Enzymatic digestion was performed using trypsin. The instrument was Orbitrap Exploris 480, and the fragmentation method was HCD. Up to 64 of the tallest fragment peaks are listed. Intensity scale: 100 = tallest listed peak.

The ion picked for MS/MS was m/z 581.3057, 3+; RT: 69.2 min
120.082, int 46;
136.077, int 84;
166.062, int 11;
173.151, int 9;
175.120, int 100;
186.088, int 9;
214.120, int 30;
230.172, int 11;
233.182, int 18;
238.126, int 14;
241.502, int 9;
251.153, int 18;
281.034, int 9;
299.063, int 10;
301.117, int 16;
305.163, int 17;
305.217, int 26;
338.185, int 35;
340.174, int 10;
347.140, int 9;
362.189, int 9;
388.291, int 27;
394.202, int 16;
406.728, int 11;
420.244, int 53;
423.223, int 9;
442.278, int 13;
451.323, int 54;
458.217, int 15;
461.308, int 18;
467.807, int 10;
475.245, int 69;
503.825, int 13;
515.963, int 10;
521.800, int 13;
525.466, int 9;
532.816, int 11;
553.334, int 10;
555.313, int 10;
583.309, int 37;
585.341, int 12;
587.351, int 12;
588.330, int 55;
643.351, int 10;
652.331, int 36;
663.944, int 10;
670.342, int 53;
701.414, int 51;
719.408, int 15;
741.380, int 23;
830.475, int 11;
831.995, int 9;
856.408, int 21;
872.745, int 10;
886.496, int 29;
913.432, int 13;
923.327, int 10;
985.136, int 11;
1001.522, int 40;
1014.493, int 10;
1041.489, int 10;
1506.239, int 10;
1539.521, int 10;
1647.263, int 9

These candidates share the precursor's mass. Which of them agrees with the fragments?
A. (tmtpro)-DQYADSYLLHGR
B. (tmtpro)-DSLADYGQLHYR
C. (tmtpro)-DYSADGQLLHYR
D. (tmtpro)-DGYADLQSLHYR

Candidate C, (tmtpro)-DYSADGQLLHYR. How many b and y ions match? 2 for A, 6 for B, 15 for C and 6 for D.

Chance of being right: 0.99
Labelled peaks:
175.120 y1
338.185 y2
475.245 y3
238.126 y3(2+)
588.330 y4
701.414 y5
886.496 y7
1001.522 y8
420.244 b1
583.309 b2
670.342 b3
741.380 b4
856.408 b5
913.432 b6
1041.489 b7
458.217 y3-NH3
406.728 y6-NH3(2+)
652.331 b3-H2O
555.313 a2
186.088 int. GQ
251.153 int. LH
301.117 int. DGQ
136.077 imm. Y
305.217 whole tag